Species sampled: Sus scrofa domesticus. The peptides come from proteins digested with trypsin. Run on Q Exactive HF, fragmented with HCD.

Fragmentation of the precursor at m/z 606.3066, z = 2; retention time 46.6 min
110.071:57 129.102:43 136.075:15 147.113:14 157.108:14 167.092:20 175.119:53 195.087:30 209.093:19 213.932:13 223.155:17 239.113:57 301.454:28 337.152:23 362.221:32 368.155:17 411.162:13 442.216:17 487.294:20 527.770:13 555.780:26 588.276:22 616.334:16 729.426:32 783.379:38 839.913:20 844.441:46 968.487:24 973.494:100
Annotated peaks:
y1+ +R 175.119
y4+ +AQI 487.294
y5+ +E 616.334
y6+ +I 729.426
y7+ +D 844.441
y8+ +E 973.494
y9++ +H 555.780
b2+ +TH 239.113
b3+ +E 368.155
y1-H2O+ 157.108
immonium H 110.071
Suggested sequence: THEDIEAQIR
Match probability: 0.99
Mods: none; Calculated mass: 1210.5942 Da; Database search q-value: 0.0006; Protein's organism: Sus scrofa; Measured neutral mass: 1210.599 Da; Stretches of unproven order: A7-I9